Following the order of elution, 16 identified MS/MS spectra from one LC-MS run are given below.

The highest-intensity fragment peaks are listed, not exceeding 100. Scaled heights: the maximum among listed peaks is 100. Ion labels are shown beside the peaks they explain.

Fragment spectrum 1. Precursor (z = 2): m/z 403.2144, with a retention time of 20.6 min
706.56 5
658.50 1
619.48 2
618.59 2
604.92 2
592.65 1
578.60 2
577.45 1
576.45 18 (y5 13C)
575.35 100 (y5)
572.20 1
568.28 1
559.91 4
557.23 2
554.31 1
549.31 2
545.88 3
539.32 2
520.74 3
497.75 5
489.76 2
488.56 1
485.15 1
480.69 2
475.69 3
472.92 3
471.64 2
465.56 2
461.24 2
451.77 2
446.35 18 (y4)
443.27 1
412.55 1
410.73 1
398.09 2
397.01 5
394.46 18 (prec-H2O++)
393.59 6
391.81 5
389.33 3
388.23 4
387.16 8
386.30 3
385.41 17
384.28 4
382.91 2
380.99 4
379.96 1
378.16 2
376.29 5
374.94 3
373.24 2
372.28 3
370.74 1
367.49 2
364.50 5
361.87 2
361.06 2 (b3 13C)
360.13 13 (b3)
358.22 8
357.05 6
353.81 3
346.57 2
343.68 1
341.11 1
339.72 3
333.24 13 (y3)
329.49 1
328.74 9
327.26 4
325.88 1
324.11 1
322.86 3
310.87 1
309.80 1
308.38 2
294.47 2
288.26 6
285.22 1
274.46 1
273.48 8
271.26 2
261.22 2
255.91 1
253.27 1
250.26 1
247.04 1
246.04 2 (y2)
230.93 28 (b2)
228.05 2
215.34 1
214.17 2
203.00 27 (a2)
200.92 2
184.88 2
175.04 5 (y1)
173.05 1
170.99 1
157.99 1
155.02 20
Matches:
#1 VMEISAR (99%)
From protein: Cobalamin synthesis protein P47K (CPZ25_018440, A0A4P9CC71)
Protein's organism: Eubacterium maltosivorans
Stretches of unproven order: V1-M2

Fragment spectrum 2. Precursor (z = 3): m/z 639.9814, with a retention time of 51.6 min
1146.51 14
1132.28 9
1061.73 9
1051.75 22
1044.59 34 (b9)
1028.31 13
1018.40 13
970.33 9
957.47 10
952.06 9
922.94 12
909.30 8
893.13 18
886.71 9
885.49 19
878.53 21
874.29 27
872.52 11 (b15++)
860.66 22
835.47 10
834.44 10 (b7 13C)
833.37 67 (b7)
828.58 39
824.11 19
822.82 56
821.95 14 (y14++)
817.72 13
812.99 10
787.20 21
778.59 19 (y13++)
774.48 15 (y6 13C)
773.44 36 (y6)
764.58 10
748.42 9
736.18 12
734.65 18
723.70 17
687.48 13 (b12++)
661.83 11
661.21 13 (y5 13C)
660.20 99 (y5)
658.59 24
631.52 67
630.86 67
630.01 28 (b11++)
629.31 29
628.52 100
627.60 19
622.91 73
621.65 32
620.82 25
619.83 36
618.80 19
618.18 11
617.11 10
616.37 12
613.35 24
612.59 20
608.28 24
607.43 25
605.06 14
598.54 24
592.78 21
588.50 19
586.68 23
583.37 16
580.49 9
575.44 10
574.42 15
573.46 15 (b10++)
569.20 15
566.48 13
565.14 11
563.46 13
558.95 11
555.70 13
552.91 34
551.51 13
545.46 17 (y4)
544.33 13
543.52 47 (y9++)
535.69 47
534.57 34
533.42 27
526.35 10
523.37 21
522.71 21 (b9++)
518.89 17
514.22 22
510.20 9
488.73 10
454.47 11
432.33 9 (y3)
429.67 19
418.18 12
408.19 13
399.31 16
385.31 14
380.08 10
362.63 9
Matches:
#1 M(+15.99)QSNKIDPNTLDLQER (99%)
From protein: Small ribosomal subunit protein uS5 (rpsE, A0A4P9CAI4)
Protein's organism: Eubacterium maltosivorans
Stretches of unproven order: M1-Q2, N4-D7, P8-N9, Q14-E15

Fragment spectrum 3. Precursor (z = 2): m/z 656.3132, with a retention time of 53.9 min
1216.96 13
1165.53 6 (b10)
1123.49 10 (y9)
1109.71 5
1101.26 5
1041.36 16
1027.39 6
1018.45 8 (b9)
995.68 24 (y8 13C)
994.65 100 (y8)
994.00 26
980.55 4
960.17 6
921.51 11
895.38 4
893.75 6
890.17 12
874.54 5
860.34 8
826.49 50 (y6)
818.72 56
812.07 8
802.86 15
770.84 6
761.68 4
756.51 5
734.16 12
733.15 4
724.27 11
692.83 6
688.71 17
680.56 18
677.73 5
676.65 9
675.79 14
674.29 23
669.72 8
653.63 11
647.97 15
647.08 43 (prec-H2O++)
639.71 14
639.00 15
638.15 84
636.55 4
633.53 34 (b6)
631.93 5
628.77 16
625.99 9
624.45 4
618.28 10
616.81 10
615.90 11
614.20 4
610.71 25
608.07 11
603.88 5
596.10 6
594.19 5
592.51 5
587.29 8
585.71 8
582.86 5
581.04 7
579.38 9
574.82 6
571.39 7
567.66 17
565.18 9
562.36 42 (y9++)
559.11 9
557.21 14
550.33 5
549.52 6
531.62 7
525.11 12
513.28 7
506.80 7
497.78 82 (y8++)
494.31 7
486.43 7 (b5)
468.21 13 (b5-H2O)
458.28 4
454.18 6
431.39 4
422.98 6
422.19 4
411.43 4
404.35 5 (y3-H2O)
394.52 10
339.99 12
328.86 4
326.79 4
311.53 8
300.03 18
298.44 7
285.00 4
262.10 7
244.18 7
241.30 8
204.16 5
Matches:
#1 STEPAFQEQFK (99%)
From protein: Ion-translocating oxidoreductase complex subunit G (rnfG, A0A4P9C5Q7)
Protein's organism: Eubacterium maltosivorans
Stretches of unproven order: S1-T2, P4-A5, Q7-Q9

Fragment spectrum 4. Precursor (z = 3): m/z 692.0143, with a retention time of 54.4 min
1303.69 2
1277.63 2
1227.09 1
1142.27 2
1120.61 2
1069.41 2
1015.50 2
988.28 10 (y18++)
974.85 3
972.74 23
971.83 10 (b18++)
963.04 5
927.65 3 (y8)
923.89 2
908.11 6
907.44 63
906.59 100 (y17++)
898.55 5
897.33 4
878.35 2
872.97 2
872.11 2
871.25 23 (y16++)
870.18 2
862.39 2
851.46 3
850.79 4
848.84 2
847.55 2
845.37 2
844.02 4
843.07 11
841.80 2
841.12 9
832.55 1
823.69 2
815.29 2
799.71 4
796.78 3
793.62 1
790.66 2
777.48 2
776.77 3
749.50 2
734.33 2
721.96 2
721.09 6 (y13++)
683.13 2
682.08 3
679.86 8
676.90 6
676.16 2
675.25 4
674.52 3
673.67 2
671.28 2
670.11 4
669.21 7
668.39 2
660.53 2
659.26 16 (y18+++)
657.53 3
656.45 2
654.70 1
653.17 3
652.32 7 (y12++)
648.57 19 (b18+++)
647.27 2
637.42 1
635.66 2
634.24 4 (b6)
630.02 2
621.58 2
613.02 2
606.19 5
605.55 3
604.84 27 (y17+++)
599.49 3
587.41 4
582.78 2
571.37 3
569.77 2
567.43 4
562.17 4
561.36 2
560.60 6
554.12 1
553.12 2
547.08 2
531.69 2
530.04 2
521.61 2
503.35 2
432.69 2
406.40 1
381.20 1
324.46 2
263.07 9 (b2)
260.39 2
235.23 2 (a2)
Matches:
#1 VYAGNEHPHAAQKPEALEI (99%)
From protein: Large ribosomal subunit protein uL13 (rplM, A0A4V1GM15)
Protein's organism: Eubacterium maltosivorans
Stretches of unproven order: G4-E6, P8-A11, Q12-E18

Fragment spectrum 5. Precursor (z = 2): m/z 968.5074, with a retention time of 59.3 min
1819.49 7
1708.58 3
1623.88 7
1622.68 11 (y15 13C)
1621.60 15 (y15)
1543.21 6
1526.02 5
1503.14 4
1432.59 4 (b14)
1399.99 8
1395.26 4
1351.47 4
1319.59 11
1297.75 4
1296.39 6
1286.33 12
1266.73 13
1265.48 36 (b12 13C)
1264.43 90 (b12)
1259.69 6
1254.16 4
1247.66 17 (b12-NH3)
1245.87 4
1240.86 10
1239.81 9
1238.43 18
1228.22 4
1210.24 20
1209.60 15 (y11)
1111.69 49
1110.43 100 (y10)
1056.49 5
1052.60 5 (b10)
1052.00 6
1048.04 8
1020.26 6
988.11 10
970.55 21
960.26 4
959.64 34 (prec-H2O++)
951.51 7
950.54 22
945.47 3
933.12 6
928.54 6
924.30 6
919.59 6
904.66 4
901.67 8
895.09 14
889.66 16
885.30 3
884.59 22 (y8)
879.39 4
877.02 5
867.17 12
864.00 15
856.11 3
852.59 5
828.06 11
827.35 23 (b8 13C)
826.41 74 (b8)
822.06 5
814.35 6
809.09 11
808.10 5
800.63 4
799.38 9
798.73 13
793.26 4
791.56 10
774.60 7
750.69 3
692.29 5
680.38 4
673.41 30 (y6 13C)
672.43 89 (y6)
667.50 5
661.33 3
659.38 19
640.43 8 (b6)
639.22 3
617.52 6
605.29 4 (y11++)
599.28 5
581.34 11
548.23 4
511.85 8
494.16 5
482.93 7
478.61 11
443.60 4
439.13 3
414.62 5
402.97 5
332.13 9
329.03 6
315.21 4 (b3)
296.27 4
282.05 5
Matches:
#1 KVSPEVSVPEPDPAETVR (99%)
From protein: Branched-chain amino acid transport system carrier protein (brnQ, A0A4P9CEM7)
Protein's organism: Eubacterium maltosivorans
Stretches of unproven order: K1-S3, P4-V6, P9-E10, P11-D12, P13-A14, E15-R18

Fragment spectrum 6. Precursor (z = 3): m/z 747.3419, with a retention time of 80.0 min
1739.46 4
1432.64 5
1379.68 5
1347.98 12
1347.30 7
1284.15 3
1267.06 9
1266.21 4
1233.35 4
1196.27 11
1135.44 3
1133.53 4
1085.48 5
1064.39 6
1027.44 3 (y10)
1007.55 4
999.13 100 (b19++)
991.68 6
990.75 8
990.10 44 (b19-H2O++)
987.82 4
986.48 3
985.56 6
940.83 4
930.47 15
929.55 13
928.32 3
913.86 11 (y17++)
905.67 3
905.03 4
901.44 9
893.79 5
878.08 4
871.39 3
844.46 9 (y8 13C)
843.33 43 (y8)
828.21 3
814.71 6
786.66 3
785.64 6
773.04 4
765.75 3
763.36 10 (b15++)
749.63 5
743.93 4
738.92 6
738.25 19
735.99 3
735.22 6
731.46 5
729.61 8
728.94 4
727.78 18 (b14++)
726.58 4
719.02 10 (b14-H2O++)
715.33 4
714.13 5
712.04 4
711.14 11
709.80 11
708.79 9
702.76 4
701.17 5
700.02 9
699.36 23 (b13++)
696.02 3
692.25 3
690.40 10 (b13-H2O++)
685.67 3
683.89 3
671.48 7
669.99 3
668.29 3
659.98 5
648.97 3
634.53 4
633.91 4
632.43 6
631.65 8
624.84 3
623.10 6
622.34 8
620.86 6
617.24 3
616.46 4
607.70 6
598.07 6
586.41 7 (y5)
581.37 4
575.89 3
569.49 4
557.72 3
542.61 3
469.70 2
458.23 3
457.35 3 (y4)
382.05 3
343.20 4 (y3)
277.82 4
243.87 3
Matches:
#1 EEGVC(+71.04)DGAHIMAIGAEENVPK (99%)
From protein: Methylenetetrahydrofolate reductase (CPZ25_011925, A0A4P9C984)
Protein's organism: Eubacterium maltosivorans
Stretches of unproven order: E1-V4, C5-M11, A12-I13, P20-K21

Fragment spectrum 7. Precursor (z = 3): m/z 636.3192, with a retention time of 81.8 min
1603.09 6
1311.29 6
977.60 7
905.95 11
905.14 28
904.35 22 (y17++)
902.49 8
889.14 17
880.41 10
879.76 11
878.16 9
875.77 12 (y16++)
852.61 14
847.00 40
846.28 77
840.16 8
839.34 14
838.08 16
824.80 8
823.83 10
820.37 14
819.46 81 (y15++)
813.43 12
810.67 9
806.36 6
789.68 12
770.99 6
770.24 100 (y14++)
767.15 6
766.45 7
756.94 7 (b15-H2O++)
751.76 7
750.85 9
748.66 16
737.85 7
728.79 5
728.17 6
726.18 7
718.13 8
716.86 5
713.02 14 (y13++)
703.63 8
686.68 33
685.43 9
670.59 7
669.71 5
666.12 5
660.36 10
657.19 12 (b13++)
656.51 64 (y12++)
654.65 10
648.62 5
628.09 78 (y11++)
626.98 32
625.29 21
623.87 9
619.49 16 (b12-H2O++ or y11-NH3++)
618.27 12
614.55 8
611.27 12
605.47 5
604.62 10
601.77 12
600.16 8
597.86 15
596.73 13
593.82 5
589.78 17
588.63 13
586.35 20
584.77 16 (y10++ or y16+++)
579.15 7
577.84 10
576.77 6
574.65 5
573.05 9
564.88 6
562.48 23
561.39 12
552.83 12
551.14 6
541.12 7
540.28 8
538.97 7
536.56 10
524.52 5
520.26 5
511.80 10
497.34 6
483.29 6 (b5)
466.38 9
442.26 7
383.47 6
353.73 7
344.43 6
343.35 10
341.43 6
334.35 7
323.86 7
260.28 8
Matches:
#1 VGLVNIGSEEEKGSMMVK (90%)
From protein: Phosphate acyltransferase (plsX, A0A4P9CF13)
Protein's organism: Eubacterium maltosivorans
Stretches of unproven order: S8-G13, S14-K18

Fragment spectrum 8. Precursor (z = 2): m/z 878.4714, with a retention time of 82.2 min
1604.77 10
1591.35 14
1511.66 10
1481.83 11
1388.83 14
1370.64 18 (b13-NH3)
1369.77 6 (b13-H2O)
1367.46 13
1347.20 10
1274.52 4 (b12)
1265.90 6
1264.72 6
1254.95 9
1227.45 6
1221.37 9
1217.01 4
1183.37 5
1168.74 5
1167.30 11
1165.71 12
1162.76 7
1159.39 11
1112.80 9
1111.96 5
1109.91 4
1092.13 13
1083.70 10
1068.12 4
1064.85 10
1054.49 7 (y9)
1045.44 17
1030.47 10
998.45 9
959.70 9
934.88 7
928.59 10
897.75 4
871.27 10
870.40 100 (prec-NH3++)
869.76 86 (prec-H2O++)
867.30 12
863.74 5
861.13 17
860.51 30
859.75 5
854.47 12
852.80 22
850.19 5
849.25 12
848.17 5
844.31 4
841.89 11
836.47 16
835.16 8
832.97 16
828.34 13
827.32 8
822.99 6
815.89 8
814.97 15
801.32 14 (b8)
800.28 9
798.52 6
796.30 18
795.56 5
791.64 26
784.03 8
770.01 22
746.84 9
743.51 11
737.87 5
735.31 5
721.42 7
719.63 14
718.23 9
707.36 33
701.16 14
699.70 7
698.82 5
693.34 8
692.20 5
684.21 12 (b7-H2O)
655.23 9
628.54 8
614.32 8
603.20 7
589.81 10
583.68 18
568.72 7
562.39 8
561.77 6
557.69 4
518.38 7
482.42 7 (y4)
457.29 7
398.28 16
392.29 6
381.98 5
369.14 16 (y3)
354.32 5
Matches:
#1 QFNIAAGVEKDTLPPR (99%)
From protein: Aldehyde ferredoxin oxidoreductase (CPZ25_002030, A0A4P9C438)
Protein's organism: Eubacterium maltosivorans
Stretches of unproven order: Q1-G7, E9-T12, P14-R16

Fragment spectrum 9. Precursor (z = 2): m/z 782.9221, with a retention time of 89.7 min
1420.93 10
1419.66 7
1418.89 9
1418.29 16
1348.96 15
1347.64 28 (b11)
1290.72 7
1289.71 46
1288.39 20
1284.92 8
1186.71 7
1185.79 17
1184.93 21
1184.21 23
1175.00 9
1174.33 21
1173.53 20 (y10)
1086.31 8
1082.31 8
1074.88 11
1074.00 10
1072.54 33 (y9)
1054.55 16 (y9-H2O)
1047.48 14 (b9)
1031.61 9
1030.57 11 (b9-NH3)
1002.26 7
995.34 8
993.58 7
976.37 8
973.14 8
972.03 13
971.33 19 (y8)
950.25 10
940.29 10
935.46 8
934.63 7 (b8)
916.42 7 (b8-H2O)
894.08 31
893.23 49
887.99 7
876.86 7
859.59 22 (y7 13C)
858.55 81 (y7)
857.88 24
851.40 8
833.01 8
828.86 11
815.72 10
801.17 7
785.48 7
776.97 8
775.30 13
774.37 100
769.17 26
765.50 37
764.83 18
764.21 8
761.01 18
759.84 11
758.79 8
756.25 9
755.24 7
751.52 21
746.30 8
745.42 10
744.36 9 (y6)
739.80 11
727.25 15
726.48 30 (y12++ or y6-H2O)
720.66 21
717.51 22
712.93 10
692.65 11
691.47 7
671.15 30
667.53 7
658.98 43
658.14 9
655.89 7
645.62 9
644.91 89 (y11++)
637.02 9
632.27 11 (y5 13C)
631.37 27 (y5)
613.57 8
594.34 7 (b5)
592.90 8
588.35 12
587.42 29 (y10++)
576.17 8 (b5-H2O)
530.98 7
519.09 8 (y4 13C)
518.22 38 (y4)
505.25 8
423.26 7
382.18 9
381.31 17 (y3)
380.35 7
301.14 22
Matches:
#1 IYDTTLNIIHYAK (99%)
From protein: Glu/Leu/Phe/Val dehydrogenase (CPZ25_019405, A0A4P9CF56)
Protein's organism: Eubacterium maltosivorans
Stretches of unproven order: I1-Y2, A12-K13

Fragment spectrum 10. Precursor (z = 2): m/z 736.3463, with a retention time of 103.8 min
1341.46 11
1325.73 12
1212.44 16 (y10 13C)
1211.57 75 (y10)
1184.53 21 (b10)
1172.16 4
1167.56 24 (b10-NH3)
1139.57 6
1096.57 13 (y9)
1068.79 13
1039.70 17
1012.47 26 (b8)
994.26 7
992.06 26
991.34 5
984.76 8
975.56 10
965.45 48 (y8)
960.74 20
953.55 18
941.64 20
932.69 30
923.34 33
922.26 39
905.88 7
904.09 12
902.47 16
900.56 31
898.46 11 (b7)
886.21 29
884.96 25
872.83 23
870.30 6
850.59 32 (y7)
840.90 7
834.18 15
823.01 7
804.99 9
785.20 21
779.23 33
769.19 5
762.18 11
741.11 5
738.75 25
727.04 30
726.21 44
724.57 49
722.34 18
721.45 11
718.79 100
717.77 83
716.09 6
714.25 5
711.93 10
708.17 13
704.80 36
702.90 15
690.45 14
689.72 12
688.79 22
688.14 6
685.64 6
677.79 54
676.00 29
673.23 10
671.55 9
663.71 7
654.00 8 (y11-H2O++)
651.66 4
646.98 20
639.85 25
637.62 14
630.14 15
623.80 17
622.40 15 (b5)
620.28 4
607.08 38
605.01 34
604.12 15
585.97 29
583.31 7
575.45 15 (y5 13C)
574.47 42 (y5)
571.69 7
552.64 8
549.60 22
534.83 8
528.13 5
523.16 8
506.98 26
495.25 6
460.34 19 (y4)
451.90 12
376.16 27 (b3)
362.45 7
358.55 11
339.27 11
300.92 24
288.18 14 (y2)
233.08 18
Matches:
#1 FIDMDLYNGDLR (99%)
From protein: Glycoside hydrolase family 25 (CPZ25_001570, A0A4P9C5W8)
Protein's organism: Eubacterium maltosivorans
Stretches of unproven order: F1-I2, L6-Y7, G9-D10, L11-R12

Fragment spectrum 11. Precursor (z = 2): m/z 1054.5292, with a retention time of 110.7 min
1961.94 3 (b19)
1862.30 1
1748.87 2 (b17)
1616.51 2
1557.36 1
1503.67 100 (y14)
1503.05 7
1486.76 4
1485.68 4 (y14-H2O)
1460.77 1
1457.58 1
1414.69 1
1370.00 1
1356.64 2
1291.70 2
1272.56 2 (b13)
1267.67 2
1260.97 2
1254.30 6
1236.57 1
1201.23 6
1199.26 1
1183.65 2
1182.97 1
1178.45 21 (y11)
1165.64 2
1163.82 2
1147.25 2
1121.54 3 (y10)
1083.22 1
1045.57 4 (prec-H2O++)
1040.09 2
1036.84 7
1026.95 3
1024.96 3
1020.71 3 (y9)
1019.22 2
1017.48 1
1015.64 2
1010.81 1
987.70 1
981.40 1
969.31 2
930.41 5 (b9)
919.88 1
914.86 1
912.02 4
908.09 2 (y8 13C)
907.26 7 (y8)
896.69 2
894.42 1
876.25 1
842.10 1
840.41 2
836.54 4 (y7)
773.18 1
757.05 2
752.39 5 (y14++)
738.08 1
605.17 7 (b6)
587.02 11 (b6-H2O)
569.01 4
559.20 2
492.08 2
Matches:
#1 STDTSIPDIGTIANNTFNVK (99%)
From protein: Dockerin domain-containing protein (CPZ25_008885, A0A4P9C7K0)
Protein's organism: Eubacterium maltosivorans
Stretches of unproven order: S1-I6, P7-I9, N14-F17, N18-V19

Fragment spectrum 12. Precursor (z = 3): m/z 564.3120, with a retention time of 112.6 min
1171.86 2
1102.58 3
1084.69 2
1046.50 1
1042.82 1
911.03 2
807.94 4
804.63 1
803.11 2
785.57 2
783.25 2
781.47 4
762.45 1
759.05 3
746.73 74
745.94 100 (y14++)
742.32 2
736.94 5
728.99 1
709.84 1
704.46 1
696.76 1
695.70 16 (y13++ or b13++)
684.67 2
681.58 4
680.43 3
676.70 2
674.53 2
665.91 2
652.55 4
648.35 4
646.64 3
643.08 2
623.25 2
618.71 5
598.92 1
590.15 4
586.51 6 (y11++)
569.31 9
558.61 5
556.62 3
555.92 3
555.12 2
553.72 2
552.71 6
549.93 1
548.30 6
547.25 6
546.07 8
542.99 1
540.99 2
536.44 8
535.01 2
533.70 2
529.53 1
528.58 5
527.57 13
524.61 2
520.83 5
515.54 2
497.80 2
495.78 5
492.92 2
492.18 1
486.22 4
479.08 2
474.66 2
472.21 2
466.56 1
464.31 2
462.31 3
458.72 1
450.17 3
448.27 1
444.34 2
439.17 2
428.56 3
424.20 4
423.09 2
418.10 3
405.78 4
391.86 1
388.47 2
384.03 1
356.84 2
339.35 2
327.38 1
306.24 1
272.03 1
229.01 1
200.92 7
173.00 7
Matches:
#1 SITSMSIMQLIGKPGK (90%)
From protein: ABC transporter ATP-binding protein (CPZ25_008135, A0A4P9C720)
Protein's organism: Eubacterium maltosivorans
Stretches of unproven order: S1-I2, T3-M5, S6-K16

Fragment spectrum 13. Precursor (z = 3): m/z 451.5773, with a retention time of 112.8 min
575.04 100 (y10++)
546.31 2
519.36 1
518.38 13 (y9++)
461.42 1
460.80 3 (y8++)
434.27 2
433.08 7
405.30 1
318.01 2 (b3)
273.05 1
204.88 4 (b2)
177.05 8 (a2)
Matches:
#1 GFLDGIFDVNKK (90%)
From protein: Protein translocase subunit SecA (secA, A0A4P9CCC2)
Protein's organism: Eubacterium maltosivorans
Stretches of unproven order: G1-F2, G5-K12

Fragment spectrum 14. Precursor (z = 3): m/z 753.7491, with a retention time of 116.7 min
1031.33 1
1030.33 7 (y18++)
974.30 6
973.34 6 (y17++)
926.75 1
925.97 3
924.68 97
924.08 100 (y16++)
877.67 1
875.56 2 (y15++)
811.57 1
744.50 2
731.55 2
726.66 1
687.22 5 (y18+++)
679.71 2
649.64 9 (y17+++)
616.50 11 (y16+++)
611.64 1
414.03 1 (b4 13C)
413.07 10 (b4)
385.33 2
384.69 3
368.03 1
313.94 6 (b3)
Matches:
#1 AELVPIDNLDVVKEIVAEHR (90%)
From protein: NADH-quinone oxidoreductase subunit NuoE (CPZ25_017155, A0A4P9CE48)
Protein's organism: Eubacterium maltosivorans
Stretches of unproven order: A1-E2, I6-R20

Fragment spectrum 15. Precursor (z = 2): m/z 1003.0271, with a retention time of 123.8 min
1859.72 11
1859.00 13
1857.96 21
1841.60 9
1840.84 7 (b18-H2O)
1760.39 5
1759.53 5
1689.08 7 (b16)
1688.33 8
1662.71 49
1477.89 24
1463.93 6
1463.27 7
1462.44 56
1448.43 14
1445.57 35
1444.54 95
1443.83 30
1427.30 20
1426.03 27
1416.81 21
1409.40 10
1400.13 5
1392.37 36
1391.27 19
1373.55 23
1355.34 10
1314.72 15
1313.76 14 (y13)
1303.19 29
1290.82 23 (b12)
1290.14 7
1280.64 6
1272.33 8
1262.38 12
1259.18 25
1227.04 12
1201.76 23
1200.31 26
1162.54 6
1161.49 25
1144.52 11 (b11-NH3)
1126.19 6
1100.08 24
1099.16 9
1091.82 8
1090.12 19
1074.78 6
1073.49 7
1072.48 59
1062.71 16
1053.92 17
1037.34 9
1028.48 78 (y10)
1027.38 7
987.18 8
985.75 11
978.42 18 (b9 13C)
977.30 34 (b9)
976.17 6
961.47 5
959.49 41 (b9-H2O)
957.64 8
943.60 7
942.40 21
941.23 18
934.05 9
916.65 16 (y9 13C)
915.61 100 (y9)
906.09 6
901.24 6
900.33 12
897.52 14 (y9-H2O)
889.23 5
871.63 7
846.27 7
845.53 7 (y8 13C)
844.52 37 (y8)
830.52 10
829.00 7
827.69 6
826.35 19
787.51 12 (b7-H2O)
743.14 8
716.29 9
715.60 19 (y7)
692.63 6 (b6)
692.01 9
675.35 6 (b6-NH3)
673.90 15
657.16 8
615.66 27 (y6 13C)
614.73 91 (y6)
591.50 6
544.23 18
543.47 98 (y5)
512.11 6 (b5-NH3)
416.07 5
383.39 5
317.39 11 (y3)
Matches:
#1 ETIANYLTAIAETAPEAVK (99%)
From protein: Pyruvate:ferredoxin oxidoreductase (nifJ, A0A4P9C5U9)
Protein's organism: Eubacterium maltosivorans
Stretches of unproven order: E1-Y6, L7-A9, P15-E16, A17-K19

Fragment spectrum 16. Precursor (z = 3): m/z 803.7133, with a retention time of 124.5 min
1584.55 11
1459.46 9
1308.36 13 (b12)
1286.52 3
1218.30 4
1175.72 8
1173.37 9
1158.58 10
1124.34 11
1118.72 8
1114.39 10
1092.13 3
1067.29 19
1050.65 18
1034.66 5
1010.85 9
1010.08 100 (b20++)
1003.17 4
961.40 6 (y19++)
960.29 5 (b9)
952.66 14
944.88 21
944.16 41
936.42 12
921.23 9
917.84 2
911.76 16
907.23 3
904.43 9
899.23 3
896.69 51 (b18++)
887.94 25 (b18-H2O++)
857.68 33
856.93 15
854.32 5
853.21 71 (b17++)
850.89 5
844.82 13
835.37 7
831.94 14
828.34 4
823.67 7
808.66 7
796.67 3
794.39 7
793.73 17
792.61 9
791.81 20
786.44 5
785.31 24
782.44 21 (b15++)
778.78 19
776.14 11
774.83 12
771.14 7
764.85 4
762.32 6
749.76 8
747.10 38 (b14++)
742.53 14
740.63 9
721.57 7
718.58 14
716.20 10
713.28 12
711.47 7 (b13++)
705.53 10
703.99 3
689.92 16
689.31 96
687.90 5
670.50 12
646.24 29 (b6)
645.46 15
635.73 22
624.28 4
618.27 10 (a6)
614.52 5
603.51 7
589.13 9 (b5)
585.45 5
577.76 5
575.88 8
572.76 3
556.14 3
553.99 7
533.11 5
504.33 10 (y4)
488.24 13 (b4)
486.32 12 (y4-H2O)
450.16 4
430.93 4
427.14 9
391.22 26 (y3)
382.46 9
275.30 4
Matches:
#1 EDWGTGENAFSNIAAAASLLDEK (90%)
From protein: Type 1 encapsulin shell protein (CPZ25_005460, A0A4P9C5Y2)
Protein's organism: Eubacterium maltosivorans
Stretches of unproven order: E1-G4, E7-A9, F10-N12, D21-K23

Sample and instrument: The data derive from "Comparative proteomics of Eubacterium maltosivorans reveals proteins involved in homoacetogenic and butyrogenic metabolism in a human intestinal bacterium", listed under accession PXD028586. Species sampled: Eubacterium maltosivorans. Cells harvested at late exponential phase; in-stage-tip preparation with DTT reduction, acrylamide alkylation, on-tip trypsin digestion on C18 membranes; nanoLC-MS/MS on an LTQ-Orbitrap XL. Conditions of this sample: material: cells; time: late exponential phase. Proteolysis: trypsin. Fragmentation technique: CID. Fragment m/z values are accurate only to about 0.5.